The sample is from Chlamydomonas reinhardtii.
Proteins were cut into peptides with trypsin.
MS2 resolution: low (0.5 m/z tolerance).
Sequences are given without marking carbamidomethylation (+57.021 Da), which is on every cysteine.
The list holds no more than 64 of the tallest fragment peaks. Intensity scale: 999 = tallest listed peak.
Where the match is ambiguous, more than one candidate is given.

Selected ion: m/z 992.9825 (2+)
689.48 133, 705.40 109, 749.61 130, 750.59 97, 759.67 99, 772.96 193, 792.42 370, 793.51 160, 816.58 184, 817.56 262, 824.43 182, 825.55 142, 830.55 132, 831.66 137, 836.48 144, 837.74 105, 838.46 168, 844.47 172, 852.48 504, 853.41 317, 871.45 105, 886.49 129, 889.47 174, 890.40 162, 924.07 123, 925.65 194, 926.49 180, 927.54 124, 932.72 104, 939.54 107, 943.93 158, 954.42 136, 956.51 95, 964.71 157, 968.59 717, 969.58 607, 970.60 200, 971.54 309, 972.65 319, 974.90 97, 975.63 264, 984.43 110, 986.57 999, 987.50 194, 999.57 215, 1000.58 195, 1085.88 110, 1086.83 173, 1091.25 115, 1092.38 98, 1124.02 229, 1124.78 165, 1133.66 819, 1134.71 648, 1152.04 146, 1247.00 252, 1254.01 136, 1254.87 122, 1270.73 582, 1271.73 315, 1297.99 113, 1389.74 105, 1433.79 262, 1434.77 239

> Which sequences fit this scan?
{"FYLQYHFPPSSVGETGR": "confident"}

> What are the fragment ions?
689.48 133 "unknown", 705.40 109 "y(7)", 749.61 130 "unknown", 750.59 97 "unknown", 759.67 99 "unknown", 772.96 193 "unknown", 792.42 370 "y(8)", 793.51 160 "y(8) 13C", 816.58 184 "unknown", 817.56 262 "unknown", 824.43 182 "a(6)", 825.55 142 "unknown", 830.55 132 "unknown", 831.66 137 "unknown", 836.48 144 "unknown", 837.74 105 "unknown", 838.46 168 "unknown", 844.47 172 "unknown", 852.48 504 "b(6)", 853.41 317 "b(6) 13C", 871.45 105 "unknown", 886.49 129 "unknown", 889.47 174 "y(9)", 890.40 162 "unknown", 924.07 123 "unknown", 925.65 194 "unknown", 926.49 180 "unknown", 927.54 124 "unknown", 932.72 104 "unknown", 939.54 107 "unknown", 943.93 158 "unknown", 954.42 136 "unknown", 956.51 95 "unknown", 964.71 157 "unknown", 968.59 717 "unknown", 969.58 607 "unknown", 970.60 200 "unknown", 971.54 309 "a(7)", 972.65 319 "unknown", 974.90 97 "unknown", 975.63 264 "unknown", 984.43 110 "unknown", 986.57 999 "y(10)", 987.50 194 "y(10) 13C", 999.57 215 "b(7)", 1000.58 195 "unknown", 1085.88 110 "unknown", 1086.83 173 "unknown", 1091.25 115 "unknown", 1092.38 98 "unknown", 1124.02 229 "unknown", 1124.78 165 "unknown", 1133.66 819 "y(11)", 1134.71 648 "y(11) 13C", 1152.04 146 "unknown", 1247.00 252 "unknown", 1254.01 136 "unknown", 1254.87 122 "unknown", 1270.73 582 "y(12)", 1271.73 315 "y(12) 13C", 1297.99 113 "unknown", 1389.74 105 "unknown", 1433.79 262 "y(13)", 1434.77 239 "y(13) 13C"

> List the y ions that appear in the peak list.
y7, y8, y9, y10, y11, y12 and y13.

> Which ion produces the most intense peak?
Identity of m/z 986.57: y(10) - the last 10 residues (PPSSVGETGR), charge 1+.